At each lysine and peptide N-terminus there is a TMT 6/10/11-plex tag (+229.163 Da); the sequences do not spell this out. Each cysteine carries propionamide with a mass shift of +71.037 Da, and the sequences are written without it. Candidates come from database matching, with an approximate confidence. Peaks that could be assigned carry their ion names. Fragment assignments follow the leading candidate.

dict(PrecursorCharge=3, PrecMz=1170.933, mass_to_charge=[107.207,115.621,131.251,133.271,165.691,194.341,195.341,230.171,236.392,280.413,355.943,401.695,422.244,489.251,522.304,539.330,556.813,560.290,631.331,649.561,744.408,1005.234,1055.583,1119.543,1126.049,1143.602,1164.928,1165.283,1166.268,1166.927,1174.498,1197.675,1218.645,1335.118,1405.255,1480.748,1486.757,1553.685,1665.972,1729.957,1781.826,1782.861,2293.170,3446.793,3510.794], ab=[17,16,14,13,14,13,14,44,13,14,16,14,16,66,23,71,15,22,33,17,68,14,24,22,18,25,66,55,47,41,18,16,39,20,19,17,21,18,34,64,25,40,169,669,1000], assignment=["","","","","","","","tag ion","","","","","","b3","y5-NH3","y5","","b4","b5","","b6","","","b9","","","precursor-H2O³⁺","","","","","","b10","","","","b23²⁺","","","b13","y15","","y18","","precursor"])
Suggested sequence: SGDAAIVEM(ox)VPGKPMCVESFSQYPPLGR
Probability correct: 0.90
Mods: oxidation on M9; Elemental formula: C149[13C]8H250N36[15N]2O46S3; Theoretical neutral mass: 3509.7763 Da; Intensity explained: 57%; Cleavages seen: 8 of 27; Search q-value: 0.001; Stretches of unproven order: S1-D3, V7-M9, P11-K13, P14-Y23, P24-R28

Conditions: The origin of the sample is Mus musculus. Sample conditions: material: brain myelin; mixed conditions: wild type and FA2H knockout at 6, 13 and 17 months. Digestion: trypsin. What were the spectra measured on? LTQ Orbitrap Velos. These are deconvoluted peaks, so an ion of higher charge, the precursor included, can appear at its 1+ m/z.